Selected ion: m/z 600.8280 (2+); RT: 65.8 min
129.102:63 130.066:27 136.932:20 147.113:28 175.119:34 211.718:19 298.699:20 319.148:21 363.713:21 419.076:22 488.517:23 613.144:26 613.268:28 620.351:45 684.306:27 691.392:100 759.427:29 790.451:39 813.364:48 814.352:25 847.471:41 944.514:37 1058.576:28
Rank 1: AAGGPGVAFVQAR
Match confidence: 99%
Also possible: none in contention
Mods: none; Elemental formula: C53H85N17O15; Precursor error: +0.3 ppm; Cleavages seen: 7 of 12; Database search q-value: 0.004; Source protein: Ceroid-lipofuscinosis, neuronal 6 (Cln6, Q3U466); Organism: Mus musculus
Interpreted peaks:
- y(1), 175.119
- y(5), 620.351
- y(6), 691.392
- y(7), 790.451
- y(8), 847.471
- y(9), 944.514
- y(11), 1058.576

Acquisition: The sample under study is from Mus musculus. The proteins were cleaved with trypsin. The mass spectrometer used was Orbitrap Exploris 480, with HCD as the fragmentation method.